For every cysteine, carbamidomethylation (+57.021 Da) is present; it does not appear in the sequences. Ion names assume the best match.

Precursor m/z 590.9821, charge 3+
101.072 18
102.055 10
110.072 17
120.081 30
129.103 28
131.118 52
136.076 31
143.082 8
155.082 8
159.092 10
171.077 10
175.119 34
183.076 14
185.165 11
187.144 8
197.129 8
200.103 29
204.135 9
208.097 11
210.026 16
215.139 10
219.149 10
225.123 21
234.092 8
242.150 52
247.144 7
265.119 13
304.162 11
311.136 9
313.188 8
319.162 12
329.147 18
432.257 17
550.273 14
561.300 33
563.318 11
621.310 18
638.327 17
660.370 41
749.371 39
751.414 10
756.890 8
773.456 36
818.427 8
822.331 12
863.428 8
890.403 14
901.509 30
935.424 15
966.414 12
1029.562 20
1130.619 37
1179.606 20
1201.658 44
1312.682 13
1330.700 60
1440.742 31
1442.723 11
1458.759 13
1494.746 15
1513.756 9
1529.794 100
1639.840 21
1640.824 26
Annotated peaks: 175.119 y1 +R, 304.162 y2 +E, 432.257 y3 +K, 561.300 y4 +E, 660.370 y5 +V, 773.456 y6 +L, 901.509 y7 +Q, 1029.562 y8 +Q, 1130.619 y9 +T, 1201.658 y10 +A, 1330.700 y11 +E, 1458.759 y12 +Q, 1529.794 y13 +A, 242.150 b2 +LQ, 313.188 b3 +A, 1312.682 y11-H2O, 1440.742 y12-H2O, 756.890 y13-NH3^2+, 1639.840 y14-H2O, 1640.824 y14-NH3, 225.123 b2-NH3, 200.103 int. QA, 311.136 int. AQE-H2O, 329.147 int. AQE, 101.072 imm Q, 102.055 imm E
Call: LQAQEATQQLVEKER
Probability: 0.99
Also possible: none close
PTMs: none | Precursor mass error: -1.5 ppm | Intensity explained: 57% | Precursor neutral mass: 1769.924 Da | Cleavage: one end was not made by the enzyme

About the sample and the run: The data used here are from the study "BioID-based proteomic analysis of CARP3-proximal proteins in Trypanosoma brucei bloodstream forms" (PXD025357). The biological material was derived from Trypanosoma brucei. Conditions of this sample: material: cells; time: bloodstream form. Protease for the digest: trypsin. The peptides were measured on Q Exactive. Fragment m/z values are singly charged equivalents where a charge could be assigned, and as recorded otherwise.